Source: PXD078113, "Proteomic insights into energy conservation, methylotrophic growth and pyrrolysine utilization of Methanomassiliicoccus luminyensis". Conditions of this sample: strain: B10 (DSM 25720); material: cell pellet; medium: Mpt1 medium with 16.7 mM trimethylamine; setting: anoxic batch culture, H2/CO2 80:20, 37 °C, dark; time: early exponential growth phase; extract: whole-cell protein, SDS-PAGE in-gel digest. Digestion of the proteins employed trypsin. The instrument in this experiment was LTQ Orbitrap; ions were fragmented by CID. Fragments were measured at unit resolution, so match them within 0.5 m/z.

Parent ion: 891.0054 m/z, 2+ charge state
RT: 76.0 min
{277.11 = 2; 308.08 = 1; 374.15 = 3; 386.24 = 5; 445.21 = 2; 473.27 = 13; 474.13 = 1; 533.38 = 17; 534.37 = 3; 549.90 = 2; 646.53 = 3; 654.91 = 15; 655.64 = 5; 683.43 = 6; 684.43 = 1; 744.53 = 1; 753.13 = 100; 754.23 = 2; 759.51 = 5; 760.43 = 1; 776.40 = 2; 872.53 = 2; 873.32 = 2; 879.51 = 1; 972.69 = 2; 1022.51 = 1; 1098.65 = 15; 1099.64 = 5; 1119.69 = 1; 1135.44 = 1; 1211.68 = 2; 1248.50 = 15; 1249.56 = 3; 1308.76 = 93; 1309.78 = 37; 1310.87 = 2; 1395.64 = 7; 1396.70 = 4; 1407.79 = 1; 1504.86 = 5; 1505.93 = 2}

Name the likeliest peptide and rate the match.
FEPVPLPEILIFPNR
Reliability: 0.99

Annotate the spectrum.
* 277.11 = b2
* 374.15 = b3
* 386.24 = y3
* 473.27 = b4
* 474.13 = b4+i
* 533.38 = y4
* 534.37 = y4+i
* 654.91 = y11^2
* 683.43 = b6
* 684.43 = b6+i
* 753.13 = y13^2
* 759.51 = y6
* 760.43 = y6+i
* 872.53 = y7
* 1098.65 = y9
* 1099.64 = y9+i
* 1308.76 = y11
* 1309.78 = y11+i
* 1504.86 = y13
* 1505.93 = y13+i

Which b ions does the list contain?
b2, b3, b4 and b6.

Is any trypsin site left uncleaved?
None.

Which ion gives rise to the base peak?
The annotation at m/z 753.13 is y13^2, which stands for the last 13 residues (PVPLPEILIFPNR), charge 2+.